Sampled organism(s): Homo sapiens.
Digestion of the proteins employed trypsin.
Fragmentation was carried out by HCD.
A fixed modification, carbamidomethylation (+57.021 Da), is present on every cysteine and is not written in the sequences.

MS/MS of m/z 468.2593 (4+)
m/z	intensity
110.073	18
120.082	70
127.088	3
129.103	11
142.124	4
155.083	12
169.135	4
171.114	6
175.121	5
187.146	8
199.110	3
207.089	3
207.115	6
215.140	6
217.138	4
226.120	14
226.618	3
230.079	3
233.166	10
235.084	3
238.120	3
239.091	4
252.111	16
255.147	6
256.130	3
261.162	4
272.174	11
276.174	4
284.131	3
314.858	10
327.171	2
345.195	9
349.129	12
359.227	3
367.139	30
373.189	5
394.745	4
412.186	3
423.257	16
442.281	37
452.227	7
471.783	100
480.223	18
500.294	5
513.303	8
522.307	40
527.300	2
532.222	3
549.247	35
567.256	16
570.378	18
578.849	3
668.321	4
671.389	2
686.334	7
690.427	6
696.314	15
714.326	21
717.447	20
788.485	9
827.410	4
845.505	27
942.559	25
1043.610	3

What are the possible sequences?
HNN[+0.9840]LSFITPGAFKGLPR (confidence 98%)

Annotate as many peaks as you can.
110.073 (immonium H) | 120.082 (immonium F) | 127.088 (internal PG-CO) | 155.083 (internal PG) | 171.114 (internal GL) | 175.121 (y1) | 187.146 (internal IT-CO) | 199.110 (internal TP) | 215.140 (internal IT) | 226.120 (internal PGA) | 230.079 (internal NN[+0.9840]) | 233.166 (internal FI-CO) | 235.084 (b2-NH3) | 238.120 (internal TPG-H2O) | 252.111 (b2) | 255.147 (y2-NH3) | 256.130 (internal TPG) | 261.162 (internal FI) | 272.174 (y2) | 276.174 (internal FK) | 284.131 (b5²⁺) | 314.858 (y9³⁺) | 327.171 (internal TPGA) | 349.129 (b3-H2O) | 359.227 (y6²⁺) | 367.139 (b3) | 373.189 (internal PGAF) | 394.745 (y7²⁺) | 423.257 (y8²⁺) | 442.281 (y4) | 452.227 (a4) | 471.783 (y9²⁺) | 480.223 (b4) | 513.303 (y10-H2O²⁺) | 522.307 (y10²⁺) | 549.247 (b5-H2O) | 567.256 (b5) | 570.378 (y5) | 578.849 (y11²⁺) | 686.334 (a6) | 696.314 (b6-H2O) | 714.326 (b6) | 717.447 (y6) | 788.485 (y7) | 827.410 (b7) | 845.505 (y8) | 942.559 (y9) | 1043.610 (y10)